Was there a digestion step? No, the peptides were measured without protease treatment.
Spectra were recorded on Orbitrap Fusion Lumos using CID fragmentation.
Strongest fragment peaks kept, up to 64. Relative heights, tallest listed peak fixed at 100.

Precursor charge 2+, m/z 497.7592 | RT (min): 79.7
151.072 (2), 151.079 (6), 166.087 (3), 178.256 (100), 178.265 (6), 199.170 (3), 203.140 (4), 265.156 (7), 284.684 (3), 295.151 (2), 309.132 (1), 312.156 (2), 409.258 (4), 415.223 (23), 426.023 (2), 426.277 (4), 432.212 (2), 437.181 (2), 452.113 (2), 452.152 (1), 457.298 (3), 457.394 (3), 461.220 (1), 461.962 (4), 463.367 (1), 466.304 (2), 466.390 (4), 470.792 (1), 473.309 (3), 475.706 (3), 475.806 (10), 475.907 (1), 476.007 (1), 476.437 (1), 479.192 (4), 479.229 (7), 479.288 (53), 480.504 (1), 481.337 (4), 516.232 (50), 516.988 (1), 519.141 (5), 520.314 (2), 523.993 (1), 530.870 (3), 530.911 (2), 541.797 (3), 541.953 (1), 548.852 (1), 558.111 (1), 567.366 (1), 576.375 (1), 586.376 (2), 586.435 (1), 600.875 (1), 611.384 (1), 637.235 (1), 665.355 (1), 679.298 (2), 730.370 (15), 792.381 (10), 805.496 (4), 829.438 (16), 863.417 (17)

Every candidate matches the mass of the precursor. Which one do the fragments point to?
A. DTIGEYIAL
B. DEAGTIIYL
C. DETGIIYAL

Option A: DTIGEYIAL. b and y ions with a match: 7 for A, 1 for B and 5 for C.

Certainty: confident, 98%
Identified fragments: 203.14 (y2); 312.16 (b3-H2O); 479.29 (y4); 516.23 (b5); 665.36 (y6); 679.30 (b6); 792.38 (b7); 863.42 (b8)